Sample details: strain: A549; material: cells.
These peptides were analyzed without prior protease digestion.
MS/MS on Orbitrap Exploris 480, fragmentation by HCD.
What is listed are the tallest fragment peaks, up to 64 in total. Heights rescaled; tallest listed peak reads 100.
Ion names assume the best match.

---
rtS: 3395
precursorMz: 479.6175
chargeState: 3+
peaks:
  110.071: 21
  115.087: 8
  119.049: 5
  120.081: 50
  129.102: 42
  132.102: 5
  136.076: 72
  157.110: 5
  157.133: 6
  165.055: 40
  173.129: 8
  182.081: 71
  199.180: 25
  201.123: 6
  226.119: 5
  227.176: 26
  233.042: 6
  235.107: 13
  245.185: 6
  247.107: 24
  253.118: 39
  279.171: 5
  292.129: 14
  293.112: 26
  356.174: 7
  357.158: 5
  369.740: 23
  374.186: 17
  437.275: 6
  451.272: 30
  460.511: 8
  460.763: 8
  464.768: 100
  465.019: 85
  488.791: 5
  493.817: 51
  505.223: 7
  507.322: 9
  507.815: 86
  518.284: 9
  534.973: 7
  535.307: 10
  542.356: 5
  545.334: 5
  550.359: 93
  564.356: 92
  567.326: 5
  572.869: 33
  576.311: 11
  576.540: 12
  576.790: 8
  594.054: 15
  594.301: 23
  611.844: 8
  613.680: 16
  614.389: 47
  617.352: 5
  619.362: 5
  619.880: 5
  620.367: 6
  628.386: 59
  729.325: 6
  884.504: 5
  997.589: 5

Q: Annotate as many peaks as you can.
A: 136.076: immonium Y; 182.081: y1; 292.129: y2-18; 293.112: y2-17; 369.740: b6^2+; 451.272: b7^2+; 507.815: b8^2+; 564.356: b9^2+; 628.386: b10^2+; 884.504: b7-17; 997.589: b8-17

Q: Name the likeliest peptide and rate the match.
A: RLIAQRYLLQY
ID confidence: 99%
Other contenders: -

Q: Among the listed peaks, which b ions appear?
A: b6, b7, b8, b9 and b10.

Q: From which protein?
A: Proteasome subunit alpha type-4 (PSMA4, P25789, Homo sapiens), residues 91 to 101.